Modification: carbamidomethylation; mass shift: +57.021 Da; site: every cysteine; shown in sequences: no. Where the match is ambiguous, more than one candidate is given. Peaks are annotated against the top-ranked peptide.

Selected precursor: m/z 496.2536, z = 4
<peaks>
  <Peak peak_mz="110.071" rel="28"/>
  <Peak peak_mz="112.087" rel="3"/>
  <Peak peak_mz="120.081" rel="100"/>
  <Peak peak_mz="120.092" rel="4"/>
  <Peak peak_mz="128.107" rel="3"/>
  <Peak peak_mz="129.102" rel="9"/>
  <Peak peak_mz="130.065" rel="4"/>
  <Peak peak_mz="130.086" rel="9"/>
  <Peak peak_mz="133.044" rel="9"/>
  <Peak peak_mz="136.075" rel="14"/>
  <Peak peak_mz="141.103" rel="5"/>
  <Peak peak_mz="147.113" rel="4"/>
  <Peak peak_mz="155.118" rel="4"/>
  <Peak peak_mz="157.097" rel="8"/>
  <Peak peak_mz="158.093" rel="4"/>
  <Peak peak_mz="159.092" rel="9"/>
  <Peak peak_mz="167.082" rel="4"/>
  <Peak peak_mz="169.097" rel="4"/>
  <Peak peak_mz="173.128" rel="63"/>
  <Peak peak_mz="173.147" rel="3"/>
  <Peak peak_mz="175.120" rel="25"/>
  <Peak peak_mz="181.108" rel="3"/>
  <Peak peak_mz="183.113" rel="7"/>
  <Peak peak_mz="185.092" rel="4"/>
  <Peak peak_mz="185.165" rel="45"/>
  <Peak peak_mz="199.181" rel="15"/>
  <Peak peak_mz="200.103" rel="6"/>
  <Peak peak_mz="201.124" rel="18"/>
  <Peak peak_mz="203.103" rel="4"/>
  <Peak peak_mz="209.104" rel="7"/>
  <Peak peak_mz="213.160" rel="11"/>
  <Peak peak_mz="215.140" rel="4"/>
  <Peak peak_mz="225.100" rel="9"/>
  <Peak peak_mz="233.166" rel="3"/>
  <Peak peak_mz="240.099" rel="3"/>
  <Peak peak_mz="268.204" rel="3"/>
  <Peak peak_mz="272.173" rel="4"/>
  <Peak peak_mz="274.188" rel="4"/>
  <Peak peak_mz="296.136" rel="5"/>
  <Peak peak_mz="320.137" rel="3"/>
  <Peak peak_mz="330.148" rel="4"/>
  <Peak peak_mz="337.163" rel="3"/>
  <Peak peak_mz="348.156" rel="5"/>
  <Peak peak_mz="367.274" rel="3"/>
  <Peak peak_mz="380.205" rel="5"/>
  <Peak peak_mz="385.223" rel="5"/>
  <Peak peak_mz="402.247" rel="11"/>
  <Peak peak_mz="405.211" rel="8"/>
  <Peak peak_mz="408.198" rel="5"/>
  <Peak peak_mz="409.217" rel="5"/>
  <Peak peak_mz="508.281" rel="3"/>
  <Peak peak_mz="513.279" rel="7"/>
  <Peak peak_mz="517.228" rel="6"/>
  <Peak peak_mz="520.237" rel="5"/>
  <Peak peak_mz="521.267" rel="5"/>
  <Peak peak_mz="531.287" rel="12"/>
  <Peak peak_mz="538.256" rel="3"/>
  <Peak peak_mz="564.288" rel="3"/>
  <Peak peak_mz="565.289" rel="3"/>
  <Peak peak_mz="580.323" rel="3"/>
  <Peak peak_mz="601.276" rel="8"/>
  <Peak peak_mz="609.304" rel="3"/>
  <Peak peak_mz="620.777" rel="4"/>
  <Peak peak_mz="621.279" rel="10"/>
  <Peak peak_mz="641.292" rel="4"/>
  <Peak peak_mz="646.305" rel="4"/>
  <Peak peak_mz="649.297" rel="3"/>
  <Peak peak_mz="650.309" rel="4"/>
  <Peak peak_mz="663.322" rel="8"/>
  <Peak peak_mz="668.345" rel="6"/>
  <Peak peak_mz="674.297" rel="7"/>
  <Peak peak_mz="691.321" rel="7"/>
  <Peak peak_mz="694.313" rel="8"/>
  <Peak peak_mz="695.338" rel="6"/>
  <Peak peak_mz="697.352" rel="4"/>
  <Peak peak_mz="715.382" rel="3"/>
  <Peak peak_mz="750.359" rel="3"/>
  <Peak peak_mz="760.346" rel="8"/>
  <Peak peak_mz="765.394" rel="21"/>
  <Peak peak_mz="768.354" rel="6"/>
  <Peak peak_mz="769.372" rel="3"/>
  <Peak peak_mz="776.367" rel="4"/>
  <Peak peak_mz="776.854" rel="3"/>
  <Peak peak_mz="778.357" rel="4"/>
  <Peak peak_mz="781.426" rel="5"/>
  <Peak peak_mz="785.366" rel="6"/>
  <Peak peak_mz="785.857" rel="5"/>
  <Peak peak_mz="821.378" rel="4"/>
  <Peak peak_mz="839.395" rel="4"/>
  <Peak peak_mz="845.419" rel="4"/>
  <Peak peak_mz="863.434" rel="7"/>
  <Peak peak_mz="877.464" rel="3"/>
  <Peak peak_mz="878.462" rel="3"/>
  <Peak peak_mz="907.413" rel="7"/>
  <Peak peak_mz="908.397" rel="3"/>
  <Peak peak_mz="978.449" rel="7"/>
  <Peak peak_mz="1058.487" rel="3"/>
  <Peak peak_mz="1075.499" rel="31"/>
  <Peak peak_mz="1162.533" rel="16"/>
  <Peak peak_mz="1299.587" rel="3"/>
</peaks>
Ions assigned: -
Rank 1: not identified

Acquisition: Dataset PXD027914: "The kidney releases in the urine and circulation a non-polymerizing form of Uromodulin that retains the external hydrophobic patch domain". Sample from Homo sapiens. Sample conditions: material: urine; method: Orbitrap Exploris 480, FAIMS 3 compensation voltages, 180 min gradient. Protease used: trypsin. Acquired with HCD fragmentation.